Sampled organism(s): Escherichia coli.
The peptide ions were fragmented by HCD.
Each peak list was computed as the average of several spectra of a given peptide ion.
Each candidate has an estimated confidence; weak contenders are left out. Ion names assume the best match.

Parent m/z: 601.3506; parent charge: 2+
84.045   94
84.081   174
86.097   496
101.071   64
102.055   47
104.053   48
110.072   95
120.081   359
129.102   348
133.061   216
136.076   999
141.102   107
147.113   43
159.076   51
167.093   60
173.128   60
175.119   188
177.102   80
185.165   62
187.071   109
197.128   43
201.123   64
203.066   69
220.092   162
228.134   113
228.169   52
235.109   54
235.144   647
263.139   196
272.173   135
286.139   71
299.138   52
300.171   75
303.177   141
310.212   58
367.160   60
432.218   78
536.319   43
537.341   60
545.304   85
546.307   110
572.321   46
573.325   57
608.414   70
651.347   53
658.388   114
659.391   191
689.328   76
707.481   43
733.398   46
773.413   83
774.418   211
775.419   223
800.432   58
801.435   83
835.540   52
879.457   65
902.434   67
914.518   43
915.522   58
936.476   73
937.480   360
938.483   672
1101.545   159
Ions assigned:
imm(Q-NH3): 84.045
imm(K-NH3): 84.081
imm(L/I): 86.097
imm(Q): 101.071
imm(F): 120.081
y1: 133.061
y2-NH3: 203.066
y2: 220.092
b2: 228.169
y3: 367.160
b6: 608.414
b7: 707.481
b8: 835.540
First choice: VKAPVIVQFSN - 99%
Monoisotopic mass: 1200.6867 Da; Intensity explained: 21%; Protein match: Fructose-bisphosphate aldolase class 2 (fbaA, P0AB71); Location: 53-63; Organism: Escherichia coli